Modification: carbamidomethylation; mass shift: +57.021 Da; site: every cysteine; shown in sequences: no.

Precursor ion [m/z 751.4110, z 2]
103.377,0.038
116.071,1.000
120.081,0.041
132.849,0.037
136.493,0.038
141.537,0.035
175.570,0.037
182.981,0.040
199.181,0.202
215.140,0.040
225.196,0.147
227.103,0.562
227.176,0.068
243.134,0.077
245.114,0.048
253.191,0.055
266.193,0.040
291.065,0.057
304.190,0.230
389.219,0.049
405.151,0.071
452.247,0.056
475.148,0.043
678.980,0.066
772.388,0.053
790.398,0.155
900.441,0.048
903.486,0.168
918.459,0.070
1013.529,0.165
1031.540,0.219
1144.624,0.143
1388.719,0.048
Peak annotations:
116.071 y1
245.114 y2
1388.719 y12
227.176 b2
790.398 b7
903.486 b8
1031.540 b9
1144.624 b10
227.103 y2-H2O
772.388 b7-H2O
1013.529 b9-H2O
199.181 a2
215.140 internal-LE-CO
243.134 internal-LE
389.219 internal-FLQ
120.081 immonium F
Rank 1: LLSEAEFLQLLEP (confident, 99%)
PTMs: none
Elemental formula: C70H112N14O22
Backbone bonds with an ion: 8 of 12
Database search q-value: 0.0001
Taxon: Synechocystis sp.
Precursor neutral mass: 1500.807 Da
Order not fixed by the main ion series: S3-F7

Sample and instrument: Taxonomy: Synechocystis sp. PCC 6803 substr. GT-I. The sample: strain: PCC 6803 substrain GT-I; material: cells; medium: BG-11; setting: turbidostat photobioreactor, artificial day-night light regime, 7% CO2. Protease used: trypsin. How were the spectra acquired? On Q Exactive HF, using HCD.